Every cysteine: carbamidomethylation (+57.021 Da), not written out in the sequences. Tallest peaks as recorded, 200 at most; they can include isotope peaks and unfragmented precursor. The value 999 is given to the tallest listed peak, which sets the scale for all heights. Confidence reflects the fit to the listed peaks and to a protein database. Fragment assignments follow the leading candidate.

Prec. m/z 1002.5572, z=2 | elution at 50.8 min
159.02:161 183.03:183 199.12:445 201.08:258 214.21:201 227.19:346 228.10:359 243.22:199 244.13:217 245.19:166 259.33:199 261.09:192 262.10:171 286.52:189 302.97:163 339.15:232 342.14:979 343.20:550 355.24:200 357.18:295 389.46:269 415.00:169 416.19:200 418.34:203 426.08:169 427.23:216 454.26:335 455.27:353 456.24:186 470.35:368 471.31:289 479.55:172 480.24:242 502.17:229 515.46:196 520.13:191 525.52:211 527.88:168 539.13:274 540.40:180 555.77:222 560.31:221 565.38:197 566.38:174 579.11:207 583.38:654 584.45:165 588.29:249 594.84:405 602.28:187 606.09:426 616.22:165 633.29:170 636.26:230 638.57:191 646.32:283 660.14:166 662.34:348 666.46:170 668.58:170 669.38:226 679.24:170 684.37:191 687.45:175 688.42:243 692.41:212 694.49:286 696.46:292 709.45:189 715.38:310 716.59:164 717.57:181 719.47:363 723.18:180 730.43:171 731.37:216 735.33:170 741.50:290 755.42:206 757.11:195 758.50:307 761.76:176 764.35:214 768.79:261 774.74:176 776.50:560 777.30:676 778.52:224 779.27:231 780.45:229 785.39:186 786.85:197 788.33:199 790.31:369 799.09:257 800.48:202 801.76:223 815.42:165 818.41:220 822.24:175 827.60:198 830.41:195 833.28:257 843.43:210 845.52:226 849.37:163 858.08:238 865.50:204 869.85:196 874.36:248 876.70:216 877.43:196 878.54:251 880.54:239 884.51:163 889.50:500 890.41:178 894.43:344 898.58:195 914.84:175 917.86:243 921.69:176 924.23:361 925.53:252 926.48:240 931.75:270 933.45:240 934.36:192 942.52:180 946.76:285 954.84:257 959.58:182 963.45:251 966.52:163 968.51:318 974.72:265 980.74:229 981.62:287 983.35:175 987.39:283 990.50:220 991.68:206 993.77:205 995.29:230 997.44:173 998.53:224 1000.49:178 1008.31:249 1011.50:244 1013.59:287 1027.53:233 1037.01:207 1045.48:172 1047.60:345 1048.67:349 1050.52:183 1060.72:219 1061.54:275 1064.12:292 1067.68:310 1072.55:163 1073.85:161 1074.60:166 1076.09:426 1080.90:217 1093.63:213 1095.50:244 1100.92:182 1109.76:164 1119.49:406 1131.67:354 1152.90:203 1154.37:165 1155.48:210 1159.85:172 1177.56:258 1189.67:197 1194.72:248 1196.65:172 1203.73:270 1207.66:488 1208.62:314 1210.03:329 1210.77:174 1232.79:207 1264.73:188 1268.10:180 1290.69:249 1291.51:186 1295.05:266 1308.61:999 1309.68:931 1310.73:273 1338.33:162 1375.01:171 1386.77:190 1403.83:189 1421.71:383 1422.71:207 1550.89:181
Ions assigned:
199.12 → a2+
227.19 → b2+
228.10 → y2-H2O+
342.14 → b3+
418.34 → y4+
427.23 → a4+
455.27 → b4+
565.38 → b5-H2O+
583.38 → b5+
584.45 → b5+ isotope
588.29 → y6-H2O+
696.46 → b6+
719.47 → y7+
776.50 → y8+
889.50 → y9+
890.41 → y9+ isotope
990.50 → y10+
993.77 → parent-H2O++
997.44 → b9-NH3+
1047.60 → y11+
1207.66 → y12+
1208.62 → y12+ isotope
1290.69 → y13-H2O+
1291.51 → y13-H2O+ isotope
1308.61 → y13+
1309.68 → y13+ isotope
1421.71 → y14+
1422.71 → y14+ isotope
Proposed sequence: LLDIQITCGTLGLSTATVK, probability 0.99
PTMs: only the fixed ones; Precursor mass error: +1.3 ppm; Bond coverage: 12 of 18; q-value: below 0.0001; Neutral mass: 2003.100 Da; Residues whose order the peaks leave open: L13-T15, A16-K19

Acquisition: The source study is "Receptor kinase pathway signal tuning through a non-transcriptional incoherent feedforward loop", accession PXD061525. In terms of species, the sample is from Arabidopsis thaliana. The study asks how CLE45 peptide signalling through the receptor kinase BAM3 regulates its downstream effector MAKR5 in Arabidopsis vascular development. MAKR5-GFP was immunoprecipitated from wild-type or bam3-2 backgrounds after mock or CLE45 treatment in three experiments (roots, seedlings, VISUAL-assay cotyledons). Interactors and MAKR5 phosphorylation were analysed by LC-MS/MS. Conditions of this sample: treatment: CLE45 peptide; material: roots; dose: 20 nM; time: 3 h treatment; extract: anti-GFP immunoprecipitate, gel lane 15-250 kDa. Enzyme: trypsin. Acquisition was done on Orbitrap Fusion. Fragment tolerance: 0.5 m/z.